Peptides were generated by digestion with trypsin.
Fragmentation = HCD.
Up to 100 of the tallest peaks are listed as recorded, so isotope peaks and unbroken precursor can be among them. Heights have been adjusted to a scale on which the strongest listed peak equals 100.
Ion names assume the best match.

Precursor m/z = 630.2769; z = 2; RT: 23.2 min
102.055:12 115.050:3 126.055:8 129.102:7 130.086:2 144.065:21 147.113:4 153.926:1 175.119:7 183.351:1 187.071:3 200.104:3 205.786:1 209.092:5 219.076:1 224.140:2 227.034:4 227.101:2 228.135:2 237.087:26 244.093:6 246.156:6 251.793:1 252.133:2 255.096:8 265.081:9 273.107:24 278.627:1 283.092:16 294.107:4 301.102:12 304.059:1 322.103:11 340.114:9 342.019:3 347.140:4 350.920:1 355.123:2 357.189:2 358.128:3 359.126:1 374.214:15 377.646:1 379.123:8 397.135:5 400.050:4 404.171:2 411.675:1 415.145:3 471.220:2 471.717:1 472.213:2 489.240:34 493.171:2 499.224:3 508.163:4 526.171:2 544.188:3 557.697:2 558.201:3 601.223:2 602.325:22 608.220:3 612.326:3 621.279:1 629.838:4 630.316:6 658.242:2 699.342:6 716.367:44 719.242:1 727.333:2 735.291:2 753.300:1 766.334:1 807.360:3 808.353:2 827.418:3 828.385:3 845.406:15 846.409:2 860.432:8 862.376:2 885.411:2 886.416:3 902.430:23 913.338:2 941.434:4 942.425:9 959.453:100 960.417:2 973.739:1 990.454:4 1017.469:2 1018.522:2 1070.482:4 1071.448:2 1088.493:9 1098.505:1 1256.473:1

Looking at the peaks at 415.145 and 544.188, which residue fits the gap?
Difference 129.043, in line with glutamate (E) (residue mass 129.043).

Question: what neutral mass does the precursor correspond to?
1258.539 Da, calculated as (m/z − 1.00728) × 2.

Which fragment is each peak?
175.119 [y1 +R], 246.156 [y2 +A], 374.214 [y3 +Q], 489.240 [y4 +D], 602.325 [y5 +L], 716.367 [y6 +N], 845.406 [y7 +E], 902.430 [y8 +G], 959.453 [y9 +G], 1088.493 [y10 +E], 301.102 [b2 +(+42.01)-EE], 358.128 [b3 +G], 415.145 [b4 +G], 544.188 [b5 +E], 357.189 [y3-NH3], 472.213 [y4-NH3], 699.342 [y6-NH3], 828.385 [y7-NH3], 885.411 [y8-NH3], 941.434 [y9-H2O], 942.425 [y9-NH3], 471.220 [y9-H2O(2+)], 1070.482 [y10-H2O], 283.092 [b2-H2O], 340.114 [b3-H2O], 397.135 [b4-H2O], 753.300 [b7-H2O], 144.065 [a1], 273.107 [a2], 621.279 [prec-H2O(2+)], 115.050 [internal-GG], 187.071 [internal-EG], 200.104 [internal-QA], 228.135 [internal-NL], 244.093 [internal-EN], 102.055 [imm. E], 846.409 [y7 iso1]

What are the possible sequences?
(+42.01)-EEGGENLDQAR
Est. probability: 99%